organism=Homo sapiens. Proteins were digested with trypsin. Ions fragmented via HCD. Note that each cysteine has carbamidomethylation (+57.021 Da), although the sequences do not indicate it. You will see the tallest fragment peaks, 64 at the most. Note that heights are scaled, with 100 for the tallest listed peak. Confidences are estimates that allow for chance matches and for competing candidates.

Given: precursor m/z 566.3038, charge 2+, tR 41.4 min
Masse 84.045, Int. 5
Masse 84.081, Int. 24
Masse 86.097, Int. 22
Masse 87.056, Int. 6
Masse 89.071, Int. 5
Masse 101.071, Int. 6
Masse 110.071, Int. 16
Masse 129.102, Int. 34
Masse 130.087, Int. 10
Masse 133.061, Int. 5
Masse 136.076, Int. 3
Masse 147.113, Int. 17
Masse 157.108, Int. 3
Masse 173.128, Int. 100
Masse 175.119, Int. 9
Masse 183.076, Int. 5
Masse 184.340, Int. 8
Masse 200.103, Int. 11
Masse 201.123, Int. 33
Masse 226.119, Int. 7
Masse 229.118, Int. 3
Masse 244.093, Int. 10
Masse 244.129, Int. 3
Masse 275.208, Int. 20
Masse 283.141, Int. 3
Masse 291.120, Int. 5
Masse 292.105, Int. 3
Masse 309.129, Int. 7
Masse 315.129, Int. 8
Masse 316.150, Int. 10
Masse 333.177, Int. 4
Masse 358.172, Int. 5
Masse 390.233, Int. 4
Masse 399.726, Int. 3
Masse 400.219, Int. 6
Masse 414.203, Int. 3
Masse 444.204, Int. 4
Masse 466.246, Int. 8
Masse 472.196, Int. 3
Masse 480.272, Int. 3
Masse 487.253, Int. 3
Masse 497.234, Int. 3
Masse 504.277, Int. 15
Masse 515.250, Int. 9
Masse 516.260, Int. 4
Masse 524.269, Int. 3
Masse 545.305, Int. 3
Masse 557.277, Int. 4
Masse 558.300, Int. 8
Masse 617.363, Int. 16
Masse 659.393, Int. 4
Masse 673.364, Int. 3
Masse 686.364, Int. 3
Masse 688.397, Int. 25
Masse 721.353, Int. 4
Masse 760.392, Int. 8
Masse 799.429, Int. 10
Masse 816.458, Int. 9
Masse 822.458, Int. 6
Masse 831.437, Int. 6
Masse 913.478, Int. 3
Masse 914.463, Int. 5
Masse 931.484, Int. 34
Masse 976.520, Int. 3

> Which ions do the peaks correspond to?
y1 +K: 147.113
y2 +K: 275.208
y3 +D: 390.233
y4 +N: 504.277
y5 +I: 617.363
y6 +A: 688.397
y7 +Q: 816.458
y8 +D: 931.484
y8^2+: 466.246
b2 +SL: 201.123
b3 +D: 316.150
b4 +Q: 444.204
b5 +A: 515.250
y1-H2O: 129.102
y1-NH3: 130.087
y4-NH3: 487.253
y7-NH3: 799.429
y7-H2O^2+: 399.726
y7-NH3^2+: 400.219
y8-H2O: 913.478
y8-NH3: 914.463
b5-H2O: 497.234
a2: 173.128
internal QA: 200.103
internal LD: 229.118
internal DQ: 244.093
internal DK: 244.129
internal DQA: 315.129
internal NDK: 358.172
immonium Q-NH3: 84.045
immonium K-NH3: 84.081
immonium L/I: 86.097
immonium N: 87.056
immonium Q: 101.071

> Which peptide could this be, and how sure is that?
SLDQAINDKK
Estimated probability: 99%

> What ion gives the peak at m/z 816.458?
m/z 816.458 is labelled y7, which refers to the last 7 residues (QAINDKK), charge 1+.

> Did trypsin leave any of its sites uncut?
The missed-cleavage count is 1, with no cut after K9.

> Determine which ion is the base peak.
It is a2 at m/z 173.128: the first 2 residues (SL), charge 1+, minus CO.